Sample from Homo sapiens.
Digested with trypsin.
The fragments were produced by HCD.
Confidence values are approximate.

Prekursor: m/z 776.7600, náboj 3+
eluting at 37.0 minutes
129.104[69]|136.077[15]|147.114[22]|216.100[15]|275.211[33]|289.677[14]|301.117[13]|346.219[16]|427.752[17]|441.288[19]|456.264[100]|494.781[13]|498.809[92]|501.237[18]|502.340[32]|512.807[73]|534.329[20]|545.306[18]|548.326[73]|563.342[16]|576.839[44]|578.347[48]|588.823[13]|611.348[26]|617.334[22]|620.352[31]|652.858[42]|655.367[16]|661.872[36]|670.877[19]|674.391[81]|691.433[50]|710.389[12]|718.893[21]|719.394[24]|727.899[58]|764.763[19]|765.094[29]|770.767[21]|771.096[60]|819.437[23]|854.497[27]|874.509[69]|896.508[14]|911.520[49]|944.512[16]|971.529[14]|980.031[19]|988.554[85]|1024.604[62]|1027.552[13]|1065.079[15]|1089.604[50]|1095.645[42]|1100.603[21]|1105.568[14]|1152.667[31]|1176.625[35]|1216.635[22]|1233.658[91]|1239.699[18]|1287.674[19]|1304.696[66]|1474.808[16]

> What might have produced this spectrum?
KAGIAHLYGIAGSTNVTGDQVKK
Reliability: high, 90%

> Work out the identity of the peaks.
b(9)(2+) = 456.264 | y(12) = 1233.658 | y(9) = 988.554 | y(6) = 674.391 | b(10)(2+) = 512.807 | b(11)(2+) = 548.326 | y(1)-H2O = 129.104 | y(8) = 874.509 | y(13) = 1304.696 | b(10) = 1024.604 | p-NH3(3+) = 771.096 | b(15)(2+) = 727.899 | y(10) = 1089.604 | b(7) = 691.433 | b(9) = 911.520 | b(6) = 578.347 | b(12)(2+) = 576.839 | y(13)(2+) = 652.858 | b(11) = 1095.645 | b(14)-H2O(2+) = 661.872 | y(11) = 1176.625 | y(2) = 275.211 | y(4) = 502.340 | b(13)(2+) = 620.352 | b(12) = 1152.667 | b(8) = 854.497 | b(13)-H2O(2+) = 611.348 | b(15)-H2O(2+) isotope = 719.394 | y(16)(2+) = 819.437 | y(12)-NH3 = 1216.635 | y(1) = 147.114 | y(12)(2+) = 617.334 | b(15)-H2O(2+) = 718.893 | p-H2O(3+) = 770.767 | y(22)(2+) = 1100.603 | b(14)(2+) = 670.877 | b(5) = 441.288 | y(13)-NH3 = 1287.674 | y(19)(2+) = 980.031 | y(10)(2+) = 545.306 | b(13) = 1239.699 | b(8)(2+) = 427.752 | y(18)(2+) = 944.512 | b(7)(2+) = 346.219 | y(15) = 1474.808 | y(21)(2+) = 1065.079 | internal-TN = 216.100 | Imm-Y = 136.077 | b(6)(2+) = 289.677 | y(9)-NH3 = 971.529 | y(9)(2+) = 494.781 | internal-GDQ = 301.117 | y(11)(2+) = 588.823 | b(21)(2+) = 1027.552 | y(21)(3+) = 710.389